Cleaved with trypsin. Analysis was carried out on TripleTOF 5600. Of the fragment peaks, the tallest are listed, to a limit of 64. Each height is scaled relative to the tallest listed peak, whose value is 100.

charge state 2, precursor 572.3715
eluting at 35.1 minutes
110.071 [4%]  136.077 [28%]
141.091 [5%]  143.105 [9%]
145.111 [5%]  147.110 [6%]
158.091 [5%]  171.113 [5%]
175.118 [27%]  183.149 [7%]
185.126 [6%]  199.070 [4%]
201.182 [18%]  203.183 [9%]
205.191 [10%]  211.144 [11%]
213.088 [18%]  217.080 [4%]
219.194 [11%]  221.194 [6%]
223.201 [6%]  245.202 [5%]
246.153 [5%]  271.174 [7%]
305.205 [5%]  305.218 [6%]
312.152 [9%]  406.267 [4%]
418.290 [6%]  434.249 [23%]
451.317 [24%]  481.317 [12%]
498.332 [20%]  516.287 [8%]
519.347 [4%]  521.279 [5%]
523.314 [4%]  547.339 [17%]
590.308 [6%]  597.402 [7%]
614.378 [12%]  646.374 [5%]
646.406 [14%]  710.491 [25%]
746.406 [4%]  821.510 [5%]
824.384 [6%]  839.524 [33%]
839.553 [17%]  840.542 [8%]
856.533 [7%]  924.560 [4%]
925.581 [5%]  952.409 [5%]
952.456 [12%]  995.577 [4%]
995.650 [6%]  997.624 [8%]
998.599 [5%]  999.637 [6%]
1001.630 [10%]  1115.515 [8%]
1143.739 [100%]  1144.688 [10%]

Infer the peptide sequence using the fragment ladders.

In neutral form, the 2+ precursor at m/z 572.3715 has a mass of 1142.728 Da.

y ions read from the C-terminal end; the starting point is water plus a proton (19.018):
y1 175.118: +156.100 = R
y 498.332: +323.214 = a stretch of undetermined residues
y 597.402: +99.070 = V
y 710.491: +113.089 = L/I
Step from the last y ion to MH+: 433.24 = E with the terminal +304.21

b ions read from the N-terminal end; the starting point is a proton (1.007):
b1 434.249: +433.242 = E with the terminal +304.21
b2 547.339: +113.090 = L/I
b3 646.406: +99.067 = V
b5 856.533: +210.127 = perhaps L/I + P (order unknown)
Step from the final b ion to the whole peptide (MH+ - H2O): 269.19 = perhaps L/I + R (order unknown)

b 856.533 plus y 175.118 differs from the neutral mass plus two protons by 113.09 = L/I

The steps fix [+304.2054]-ELV(210.127 Da)LR, where a mass stands for residues that they leave open. L = Leu or Ile.

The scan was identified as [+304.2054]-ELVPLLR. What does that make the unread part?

- PL: calculated 210.137, observed 210.127
Calculated mass 1142.733 Da; observed 1142.728 Da.

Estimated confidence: high, 98%
Marked peaks: 175.118 (y1); 498.332 (y4); 597.402 (y5); 710.491 (y6); 434.249 (b1); 547.339 (b2); 646.406 (b3); 856.533 (b5); 158.091 (y1-NH3); 271.174 (y2-NH3); 481.317 (y4-NH3); 406.267 (a1); 519.347 (a2)